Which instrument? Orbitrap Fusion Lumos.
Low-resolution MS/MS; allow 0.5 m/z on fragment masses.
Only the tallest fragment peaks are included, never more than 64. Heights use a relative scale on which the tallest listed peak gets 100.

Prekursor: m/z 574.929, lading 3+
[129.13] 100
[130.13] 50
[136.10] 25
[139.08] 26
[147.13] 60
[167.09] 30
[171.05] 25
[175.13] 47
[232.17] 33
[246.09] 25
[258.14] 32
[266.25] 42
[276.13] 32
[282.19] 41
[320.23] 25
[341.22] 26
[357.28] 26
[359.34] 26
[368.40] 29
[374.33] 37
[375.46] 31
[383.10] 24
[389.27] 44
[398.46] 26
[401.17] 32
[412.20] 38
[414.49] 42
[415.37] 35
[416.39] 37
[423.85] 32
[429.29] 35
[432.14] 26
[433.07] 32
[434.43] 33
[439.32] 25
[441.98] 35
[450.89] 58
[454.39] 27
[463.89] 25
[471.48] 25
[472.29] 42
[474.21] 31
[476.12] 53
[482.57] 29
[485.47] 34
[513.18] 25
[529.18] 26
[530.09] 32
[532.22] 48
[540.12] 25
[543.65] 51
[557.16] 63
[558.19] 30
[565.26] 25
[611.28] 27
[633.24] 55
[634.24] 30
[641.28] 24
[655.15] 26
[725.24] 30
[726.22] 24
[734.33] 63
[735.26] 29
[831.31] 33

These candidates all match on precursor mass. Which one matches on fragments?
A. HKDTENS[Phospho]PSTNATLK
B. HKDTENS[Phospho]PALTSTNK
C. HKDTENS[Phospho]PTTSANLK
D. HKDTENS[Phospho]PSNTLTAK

HKDTENS[Phospho]PTTSANLK, choice C.

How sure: very strong
Fragment matches: 129.13 (y1-H2O), 734.33 (y7), 557.16 (y10^2), 147.13 (y1), 633.24 (y6), 532.22 (y5), 266.25 (b2), 416.39 (y8^2), 374.33 (y3), 831.31 (y8), 634.24 (y6+i), 725.24 (b6), 735.26 (y7+i), 611.28 (b5), 357.28 (y3-NH3)